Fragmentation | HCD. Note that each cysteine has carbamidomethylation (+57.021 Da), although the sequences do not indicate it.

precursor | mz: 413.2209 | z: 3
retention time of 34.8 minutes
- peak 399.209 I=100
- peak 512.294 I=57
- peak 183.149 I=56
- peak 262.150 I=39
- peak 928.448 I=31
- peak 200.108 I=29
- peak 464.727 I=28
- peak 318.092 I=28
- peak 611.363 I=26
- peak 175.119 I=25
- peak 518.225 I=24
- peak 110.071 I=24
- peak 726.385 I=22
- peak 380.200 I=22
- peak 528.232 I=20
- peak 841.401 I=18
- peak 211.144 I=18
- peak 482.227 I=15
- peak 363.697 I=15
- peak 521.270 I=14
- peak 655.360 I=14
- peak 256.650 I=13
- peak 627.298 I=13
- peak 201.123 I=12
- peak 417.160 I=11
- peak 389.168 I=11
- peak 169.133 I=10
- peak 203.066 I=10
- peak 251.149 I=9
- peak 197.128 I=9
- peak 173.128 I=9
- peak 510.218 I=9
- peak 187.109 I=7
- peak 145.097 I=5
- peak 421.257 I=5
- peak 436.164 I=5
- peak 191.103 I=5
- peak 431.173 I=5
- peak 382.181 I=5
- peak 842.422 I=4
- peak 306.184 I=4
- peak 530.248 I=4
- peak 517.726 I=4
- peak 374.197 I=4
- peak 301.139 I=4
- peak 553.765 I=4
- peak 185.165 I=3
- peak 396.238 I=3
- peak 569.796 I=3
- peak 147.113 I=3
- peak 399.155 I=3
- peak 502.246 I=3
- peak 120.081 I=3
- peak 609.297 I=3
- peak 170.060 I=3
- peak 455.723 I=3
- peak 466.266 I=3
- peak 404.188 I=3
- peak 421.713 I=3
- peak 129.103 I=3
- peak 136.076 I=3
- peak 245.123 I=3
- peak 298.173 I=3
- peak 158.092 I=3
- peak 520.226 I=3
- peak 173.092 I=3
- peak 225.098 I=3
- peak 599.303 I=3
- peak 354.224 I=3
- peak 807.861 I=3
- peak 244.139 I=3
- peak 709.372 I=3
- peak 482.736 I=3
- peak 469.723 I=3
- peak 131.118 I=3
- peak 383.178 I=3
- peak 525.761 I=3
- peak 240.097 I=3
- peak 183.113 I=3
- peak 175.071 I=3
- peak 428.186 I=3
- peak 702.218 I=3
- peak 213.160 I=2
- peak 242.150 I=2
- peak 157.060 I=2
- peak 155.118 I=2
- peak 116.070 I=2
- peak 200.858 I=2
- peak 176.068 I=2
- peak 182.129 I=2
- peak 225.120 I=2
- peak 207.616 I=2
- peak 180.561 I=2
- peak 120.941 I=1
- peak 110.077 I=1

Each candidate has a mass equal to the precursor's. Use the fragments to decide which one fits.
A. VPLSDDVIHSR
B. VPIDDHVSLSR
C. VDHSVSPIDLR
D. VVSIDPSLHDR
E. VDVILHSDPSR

A
Matched ions (b and y): 16 for A, 7 for B, 2 for C, 2 for D and 3 for E.

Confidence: very strong, 99%
Explained peaks: {"immonium H": 110.071, "y1-NH3": 158.092, "a2": 169.133, "internal LS-CO": 173.128, "internal SD-CO": 175.071, "y1": 175.119, "internal LS-H2O": 183.113, "internal PL-CO": 183.149, "internal VI-CO": 185.165, "y3-H2O++": 191.103, "b2": 197.128, "y3++": 200.108, "internal LS": 201.123, "internal SD": 203.066, "internal PL": 211.144, "internal VI": 213.160, "internal HS": 225.098, "y2-H2O": 244.139, "y2-NH3": 245.123, "internal IH": 251.149, "y4++": 256.650, "y2": 262.150, "internal PLS": 298.173, "y5++": 306.184, "internal SDD": 318.092, "y6++": 363.697, "y10+++": 380.200, "y3-NH3": 382.181, "y3": 399.209, "internal SDDV": 417.160, "internal LSDD": 431.173, "y8-H2O++": 455.723, "y8++": 464.727, "y4": 512.294, "y9++": 521.270, "internal PLSDD": 528.232, "y10++": 569.796, "a6": 599.303, "y5": 611.363, "b6": 627.298, "y6": 726.385, "y8": 928.448}